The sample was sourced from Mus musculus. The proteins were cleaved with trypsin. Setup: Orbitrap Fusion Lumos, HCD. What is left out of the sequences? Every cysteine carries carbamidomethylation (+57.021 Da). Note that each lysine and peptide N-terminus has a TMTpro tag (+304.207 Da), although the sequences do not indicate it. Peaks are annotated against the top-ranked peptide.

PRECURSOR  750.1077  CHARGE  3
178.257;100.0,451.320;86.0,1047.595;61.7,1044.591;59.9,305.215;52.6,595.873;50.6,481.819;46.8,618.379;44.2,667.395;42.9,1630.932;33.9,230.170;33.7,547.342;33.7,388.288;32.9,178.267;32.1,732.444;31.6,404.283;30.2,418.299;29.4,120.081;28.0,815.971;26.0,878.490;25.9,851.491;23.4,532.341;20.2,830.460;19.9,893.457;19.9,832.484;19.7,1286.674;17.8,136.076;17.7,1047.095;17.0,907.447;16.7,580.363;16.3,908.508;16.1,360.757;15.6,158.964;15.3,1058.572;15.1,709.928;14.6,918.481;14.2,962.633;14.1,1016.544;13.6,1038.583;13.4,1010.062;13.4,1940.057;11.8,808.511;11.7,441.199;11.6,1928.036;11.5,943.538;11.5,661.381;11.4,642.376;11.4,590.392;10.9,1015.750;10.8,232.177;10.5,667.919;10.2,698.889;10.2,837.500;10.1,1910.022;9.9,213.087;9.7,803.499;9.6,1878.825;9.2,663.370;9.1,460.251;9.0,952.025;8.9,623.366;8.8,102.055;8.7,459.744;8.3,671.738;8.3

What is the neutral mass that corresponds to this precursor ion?
Neutral mass = 3 × (m/z − 1.00728) = 2247.301 Da.

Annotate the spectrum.
ion	m/z
y1	451.320
y3++	360.757
y5	962.633
y5++	481.819
y7++	595.873
y9++	709.928
y11	1630.932
y11++	815.971
y12++	851.491
b1	418.299
b2	547.342
b3	618.379
b5	830.460
b6	943.538
b7	1058.572
b9	1286.674
internal PDID	441.199
imm E	102.055
tag ion	305.215

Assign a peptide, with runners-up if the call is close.
1) LEAPDIDLDLELRK [99%]

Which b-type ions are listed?
b1, b2, b3, b5, b6, b7 and b9.

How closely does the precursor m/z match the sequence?
From the calculated m/z, 750.1063, an error of +1.8 ppm follows.

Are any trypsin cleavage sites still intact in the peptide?
The number of missed sites is 1: after R13.

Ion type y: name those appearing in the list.
y1, y3, y5, y7, y9, y11 and y12.